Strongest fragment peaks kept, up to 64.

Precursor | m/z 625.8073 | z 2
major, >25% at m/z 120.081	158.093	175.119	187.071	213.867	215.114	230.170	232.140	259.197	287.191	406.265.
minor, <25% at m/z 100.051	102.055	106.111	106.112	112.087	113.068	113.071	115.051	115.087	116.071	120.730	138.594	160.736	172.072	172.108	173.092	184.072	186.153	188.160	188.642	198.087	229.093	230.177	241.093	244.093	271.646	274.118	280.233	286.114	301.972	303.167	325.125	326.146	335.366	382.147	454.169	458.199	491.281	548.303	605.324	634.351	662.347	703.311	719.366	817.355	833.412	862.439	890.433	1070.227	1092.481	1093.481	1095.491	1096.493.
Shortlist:
#1 [TMT6plex]-GFGGGGGGGGEGR - 99%
Modified residues: a TMT 6/10/11-plex tag on the N-terminus
Chemical formula: C48[13C]4H80N17[15N]O18
Monoisotopic mass: 1249.6003 Da
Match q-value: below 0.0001
Organism: Drosophila melanogaster
Annotation: 102.055 immonium E; 112.087 immonium R-NH3; 115.051 int(GG); 120.081 immonium F; 158.093 y1-NH3+; 172.072 int(GGG); 175.119 y1+; 187.071 int(GE); 215.114 y2-NH3+; 229.093 int(GGGG); 230.170 whole tag; 232.140 y2+; 244.093 int(GGE); 259.197 a1+; 287.191 b1+; 406.265 a2+; 458.199 y5-NH3+; 491.281 b3+; 548.303 b4+; 605.324 b5+; 634.351 a6+; 662.347 b6+; 703.311 y9+; 719.366 b7+; 817.355 y11+; 833.412 b9+; 862.439 a10+; 890.433 b10+

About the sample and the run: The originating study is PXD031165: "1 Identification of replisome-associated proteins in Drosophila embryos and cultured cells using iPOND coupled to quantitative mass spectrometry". Sampled organism(s): Drosophila melanogaster. Sample details: material: whole embryos; time: 3-5 h after egg laying (post-MZT); extract: iPOND streptavidin pull-down of EdU-labelled nascent chromatin; multiplexed conditions: EdU pulse and thymidine chase replicates. Protease for the digest: trypsin. The experiment used HCD for fragmentation.